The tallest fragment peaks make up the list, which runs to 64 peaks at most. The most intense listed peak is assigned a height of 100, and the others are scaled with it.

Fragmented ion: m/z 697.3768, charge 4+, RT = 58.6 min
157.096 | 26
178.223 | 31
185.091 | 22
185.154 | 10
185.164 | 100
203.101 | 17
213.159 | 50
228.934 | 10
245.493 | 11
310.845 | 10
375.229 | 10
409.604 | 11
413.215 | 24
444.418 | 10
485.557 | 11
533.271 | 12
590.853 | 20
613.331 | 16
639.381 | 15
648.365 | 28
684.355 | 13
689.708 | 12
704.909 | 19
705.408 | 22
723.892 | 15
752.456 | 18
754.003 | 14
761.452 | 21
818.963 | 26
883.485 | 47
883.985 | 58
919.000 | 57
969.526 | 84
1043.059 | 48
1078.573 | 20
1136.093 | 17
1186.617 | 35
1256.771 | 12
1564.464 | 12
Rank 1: LVTTTDAFTAEDLLDGAKTAIIIHEK (very high, 99%)
Formula: C124H204N30O42
Precursor error: +1.1 ppm
Cleavages seen: 17 of 25
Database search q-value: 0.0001
Species: Mycolicibacterium smegmatis
Measured neutral mass: 2785.478 Da
Stretches of unproven order: L1-V2, A17-A20, H24-K26
Assigned peaks: {"185.091": "int(TT-H2O)", "185.164": "a2", "203.101": "int(TT)", "213.159": "b2", "375.229": "y10+++", "413.215": "y3", "590.853": "y11++", "639.381": "y5", "648.365": "y12++", "684.355": "b7-H2O", "704.909": "y13++", "705.408": "y13++ isotope", "752.456": "y6", "761.452": "y14++", "818.963": "y15++", "883.485": "y16++", "883.985": "y16++ isotope", "919.000": "y17++", "969.526": "y18++", "1043.059": "y19++", "1078.573": "y20++", "1136.093": "y21++", "1186.617": "y22++"}

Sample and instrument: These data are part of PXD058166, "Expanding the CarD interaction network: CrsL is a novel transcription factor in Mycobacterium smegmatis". Species of origin: Mycolicibacterium smegmatis. Recorded for this sample: material: cells; genotype: ApeB-FLAG; treatment: anhydrotetracycline induction; dose: 10 ng/mL anhydrotetracycline; time: stationary phase (24 h); medium: Middlebrook 7H9 with 0.2% glycerol and 0.05% Tween 80; extract: anti-FLAG immunoprecipitation eluate. Protease: trypsin. Mass spectrometer Orbitrap Fusion Lumos, fragmentation HCD.